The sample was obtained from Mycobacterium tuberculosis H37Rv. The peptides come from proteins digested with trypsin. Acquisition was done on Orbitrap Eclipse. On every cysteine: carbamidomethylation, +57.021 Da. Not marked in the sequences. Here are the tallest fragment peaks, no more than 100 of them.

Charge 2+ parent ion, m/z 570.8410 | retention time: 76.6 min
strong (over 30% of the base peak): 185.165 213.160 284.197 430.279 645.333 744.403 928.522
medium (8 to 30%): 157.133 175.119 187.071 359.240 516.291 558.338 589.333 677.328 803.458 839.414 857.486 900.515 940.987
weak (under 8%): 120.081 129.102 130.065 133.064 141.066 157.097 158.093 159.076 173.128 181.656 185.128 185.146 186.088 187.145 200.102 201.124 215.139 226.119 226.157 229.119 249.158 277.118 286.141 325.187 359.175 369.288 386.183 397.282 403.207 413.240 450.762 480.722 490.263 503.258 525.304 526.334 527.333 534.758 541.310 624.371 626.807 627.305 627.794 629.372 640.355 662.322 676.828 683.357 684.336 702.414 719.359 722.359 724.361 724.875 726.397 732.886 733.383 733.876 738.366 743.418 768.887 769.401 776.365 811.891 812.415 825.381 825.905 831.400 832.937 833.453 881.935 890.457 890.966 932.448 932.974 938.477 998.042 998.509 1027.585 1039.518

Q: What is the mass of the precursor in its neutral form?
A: Taking the proton mass 1.00728 off the m/z and then multiplying by 2 gives 1139.667 Da.

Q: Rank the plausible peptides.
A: LVAIVELNNR
ID confidence: 0.99

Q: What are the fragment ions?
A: 175.12 (y1), 403.21 (y3), 516.29 (y4), 645.33 (y5), 744.40 (y6), 857.49 (y7), 928.52 (y8), 1027.59 (y9), 213.16 (b2), 284.20 (b3), 397.28 (b4), 158.09 (y1-NH3), 386.18 (y3-NH3), 726.40 (y6-H2O), 185.17 (a2), 369.29 (a4), 157.13 (int. AI-CO), 185.13 (int. AI), 201.12 (int. VE-CO), 229.12 (int. VE), 413.24 (int. AIVE)